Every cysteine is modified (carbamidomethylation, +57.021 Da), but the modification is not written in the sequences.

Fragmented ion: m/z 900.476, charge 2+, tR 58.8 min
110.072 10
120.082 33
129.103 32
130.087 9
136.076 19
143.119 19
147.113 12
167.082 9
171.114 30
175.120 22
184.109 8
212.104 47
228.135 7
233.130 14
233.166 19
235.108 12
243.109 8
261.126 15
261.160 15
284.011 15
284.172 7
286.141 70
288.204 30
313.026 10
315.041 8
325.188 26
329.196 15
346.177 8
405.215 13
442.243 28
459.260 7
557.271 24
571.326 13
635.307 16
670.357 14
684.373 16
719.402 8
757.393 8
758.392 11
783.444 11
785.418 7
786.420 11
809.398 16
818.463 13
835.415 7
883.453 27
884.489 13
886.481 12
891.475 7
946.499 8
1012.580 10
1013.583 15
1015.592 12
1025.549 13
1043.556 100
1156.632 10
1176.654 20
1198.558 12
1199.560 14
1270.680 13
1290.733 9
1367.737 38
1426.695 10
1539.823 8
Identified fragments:
* 147.113 = y(1)
* 284.172 = y(2)
* 442.243 = y(4)
* 557.271 = y(5)
* 670.357 = y(6)
* 783.444 = y(7)
* 946.499 = y(8)
* 1043.556 = y(9)
* 1156.632 = y(10)
* 1270.680 = y(11)
* 1367.737 = y(12)
* 684.373 = y(12)^2
* 171.114 = b(2)
* 286.141 = b(3)
* 757.393 = b(7)
* 129.103 = y(1)-H2O
* 130.087 = y(1)-NH3
* 1025.549 = y(9)-H2O
* 143.119 = a(2)
* 891.475 = prec-H2O^2
* 184.109 = internal-PN-CO
* 212.104 = internal-PN
* 228.135 = internal-NL
* 233.130 = internal-PY-CO
* 261.126 = internal-PY
* 325.188 = internal-PNL
* 110.072 = immonium H
* 120.082 = immonium F
* 136.076 = immonium Y
Ranked matches:
* GLDFPNLPYLIDGTHK (prob. 0.99)
Modified residues: none
Matched intensity: 58%
Order not fixed by the main ion series: G1-L2, G13-T14

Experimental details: The material is from Homo sapiens. The technique used to fragment the peptides was HCD.